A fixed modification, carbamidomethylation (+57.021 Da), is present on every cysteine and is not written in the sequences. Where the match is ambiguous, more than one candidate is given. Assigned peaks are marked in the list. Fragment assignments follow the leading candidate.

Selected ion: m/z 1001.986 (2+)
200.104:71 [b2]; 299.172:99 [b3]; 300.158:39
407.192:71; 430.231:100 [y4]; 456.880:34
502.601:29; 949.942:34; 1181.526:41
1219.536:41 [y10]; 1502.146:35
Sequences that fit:
- AQVVLSWWDIEMDPEGK (90%)
Modified residues: none
Molecular formula: C91H135N21O28S
Calculated mass: 2001.9506 Da
Source protein: Protein arginine N-methyltransferase 7 (PRMT7, Q9NVM4)
Observed mass: 2001.957 Da

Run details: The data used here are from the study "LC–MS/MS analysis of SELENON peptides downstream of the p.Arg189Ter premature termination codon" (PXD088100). The sample was sourced from Homo sapiens. The sample: strain: HEK293; material: cultured cells; genotype: expressing SELENON R189* nonsense variant (FLAG-tagged); treatment: sodium selenite; dose: 1 µM; extract: FLAG immunoprecipitation, gel-separated. The protease used was trypsin. The peptide ions were fragmented by HCD; the mass spectrometer was Q Exactive.